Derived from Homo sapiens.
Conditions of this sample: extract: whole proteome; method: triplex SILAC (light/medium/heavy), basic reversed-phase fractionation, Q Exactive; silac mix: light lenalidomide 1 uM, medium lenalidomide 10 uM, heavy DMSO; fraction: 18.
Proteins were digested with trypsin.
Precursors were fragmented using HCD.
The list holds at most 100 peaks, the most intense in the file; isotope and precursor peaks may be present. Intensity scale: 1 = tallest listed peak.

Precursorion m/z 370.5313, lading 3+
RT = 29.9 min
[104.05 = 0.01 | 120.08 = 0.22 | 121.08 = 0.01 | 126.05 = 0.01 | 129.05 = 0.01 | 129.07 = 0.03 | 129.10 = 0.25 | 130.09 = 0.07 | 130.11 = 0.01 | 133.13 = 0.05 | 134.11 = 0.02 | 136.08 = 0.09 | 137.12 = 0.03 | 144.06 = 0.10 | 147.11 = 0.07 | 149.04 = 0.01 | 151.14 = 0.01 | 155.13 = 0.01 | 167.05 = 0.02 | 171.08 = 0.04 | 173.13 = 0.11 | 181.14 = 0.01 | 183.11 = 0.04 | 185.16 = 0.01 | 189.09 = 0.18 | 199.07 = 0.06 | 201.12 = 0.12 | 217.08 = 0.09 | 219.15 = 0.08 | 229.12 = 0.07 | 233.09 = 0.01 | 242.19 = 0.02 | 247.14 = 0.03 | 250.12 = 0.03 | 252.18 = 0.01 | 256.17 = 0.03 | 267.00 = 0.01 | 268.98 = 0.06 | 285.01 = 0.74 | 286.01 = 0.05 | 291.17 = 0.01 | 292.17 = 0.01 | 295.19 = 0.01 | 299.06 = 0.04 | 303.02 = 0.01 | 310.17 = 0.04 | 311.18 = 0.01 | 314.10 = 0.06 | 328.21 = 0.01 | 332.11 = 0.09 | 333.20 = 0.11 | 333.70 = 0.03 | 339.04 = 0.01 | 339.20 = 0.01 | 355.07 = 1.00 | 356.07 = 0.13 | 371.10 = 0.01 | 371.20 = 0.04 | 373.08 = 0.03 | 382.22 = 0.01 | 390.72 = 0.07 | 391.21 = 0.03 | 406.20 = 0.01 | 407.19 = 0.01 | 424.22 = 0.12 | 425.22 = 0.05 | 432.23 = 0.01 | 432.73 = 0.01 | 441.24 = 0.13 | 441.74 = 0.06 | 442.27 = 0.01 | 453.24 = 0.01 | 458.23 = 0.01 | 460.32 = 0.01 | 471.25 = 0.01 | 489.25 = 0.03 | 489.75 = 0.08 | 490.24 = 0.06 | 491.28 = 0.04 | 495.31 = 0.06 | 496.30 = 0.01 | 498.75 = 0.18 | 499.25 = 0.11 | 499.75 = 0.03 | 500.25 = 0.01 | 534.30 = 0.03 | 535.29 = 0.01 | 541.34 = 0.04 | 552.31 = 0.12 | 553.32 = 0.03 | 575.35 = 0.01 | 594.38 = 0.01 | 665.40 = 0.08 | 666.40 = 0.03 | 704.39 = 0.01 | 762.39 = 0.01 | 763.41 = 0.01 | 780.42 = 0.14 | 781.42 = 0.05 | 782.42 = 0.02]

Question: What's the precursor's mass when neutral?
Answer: First m/z − 1.00728, then × 3: 1108.572 Da.

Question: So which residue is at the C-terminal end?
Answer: Lysine, written K.

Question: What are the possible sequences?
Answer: LDTDLKNYK
How sure: very strong

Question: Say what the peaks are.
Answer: 147.11 [y1 +K], 310.17 [y2 +Y], 424.22 [y3 +N], 552.31 [y4 +K], 665.40 [y5 +L], 333.20 [y5++], 780.42 [y6 +D], 390.72 [y6++], 441.24 [y7++ +T], 498.75 [y8++ +D], 229.12 [b2 +LD], 129.10 [y1-H2O], 130.09 [y1-NH3], 292.17 [y2-H2O], 406.20 [y3-H2O], 407.19 [y3-NH3], 534.30 [y4-H2O], 535.29 [y4-NH3], 432.23 [y7-H2O++], 489.75 [y8-H2O++], 490.24 [y8-NH3++], 201.12 [a2], 314.10 [internal-DTD-H2O], 332.11 [internal-DTD], 471.25 [internal-DLKN], 136.08 [imm. Y], 130.11 [y1-H2O isotope], 311.18 [y2 isotope], 333.70 [y5++ isotope], 391.21 [y6++ isotope], 425.22 [y3 isotope], 441.74 [y7++ isotope], 499.25 [y8++ isotope], 499.75 [y8++ 2nd isotope], 500.25 [y8++ 3rd isotope], 553.32 [y4 isotope], 666.40 [y5 isotope], 781.42 [y6 isotope]

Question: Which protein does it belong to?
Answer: COP9 signalosome complex subunit 1 (GPS1, Q13098), residues 145 to 153.

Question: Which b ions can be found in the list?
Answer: b2.

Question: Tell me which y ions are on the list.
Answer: y1, y2, y3, y4, y5, y6, y7 and y8.